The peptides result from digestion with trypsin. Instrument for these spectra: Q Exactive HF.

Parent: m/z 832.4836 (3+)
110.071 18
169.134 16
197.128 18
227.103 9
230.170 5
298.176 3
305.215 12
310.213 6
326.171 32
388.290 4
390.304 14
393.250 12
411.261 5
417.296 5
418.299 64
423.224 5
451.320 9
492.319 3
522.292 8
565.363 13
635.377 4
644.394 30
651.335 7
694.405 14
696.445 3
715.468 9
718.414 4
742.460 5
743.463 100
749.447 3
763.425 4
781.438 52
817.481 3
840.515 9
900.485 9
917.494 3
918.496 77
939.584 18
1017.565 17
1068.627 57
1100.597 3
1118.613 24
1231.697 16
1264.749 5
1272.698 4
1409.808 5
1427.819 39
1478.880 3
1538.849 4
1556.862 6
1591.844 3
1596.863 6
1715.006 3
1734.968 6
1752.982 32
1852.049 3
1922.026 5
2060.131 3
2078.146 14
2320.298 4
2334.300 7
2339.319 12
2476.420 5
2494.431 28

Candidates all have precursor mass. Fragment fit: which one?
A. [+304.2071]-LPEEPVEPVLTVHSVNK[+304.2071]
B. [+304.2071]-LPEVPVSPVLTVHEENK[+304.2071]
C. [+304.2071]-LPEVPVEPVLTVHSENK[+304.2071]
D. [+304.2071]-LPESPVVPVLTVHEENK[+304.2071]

C, i.e. [+304.2071]-LPEVPVEPVLTVHSENK[+304.2071]. The matched b and y ions number 6 for A, 12 for B, 22 for C and 7 for D.

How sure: 99%
Ion assignments: 451.320 y1, 565.363 y2, 694.405 y3, 781.438 y4, 918.496 y5, 1017.565 y6, 1118.613 y7, 1231.697 y8, 1427.819 y10, 1556.862 y11, 1752.982 y13, 1852.049 y14, 2078.146 y16, 418.299 b1, 644.394 b3, 743.463 b4, 840.515 b5, 939.584 b6, 1068.627 b7, 1264.749 b9, 1478.880 b11, 1715.006 b13, 763.425 y4-H2O, 900.485 y5-H2O, 1100.597 y7-H2O, 1409.808 y10-H2O, 1538.849 y11-H2O, 1734.968 y13-H2O, 2060.131 y16-H2O, 390.304 a1, 715.468 a4, 169.134 VP-CO internal, 197.128 VP internal, 227.103 PE internal, 310.213 PVL internal, 326.171 PEV internal, 411.261 PVLT internal, 423.224 PEVP internal, 522.292 PEVPV internal, 635.377 PVEPVL internal, 651.335 PEVPVE internal, 110.071 imm(H), 305.215 whole tag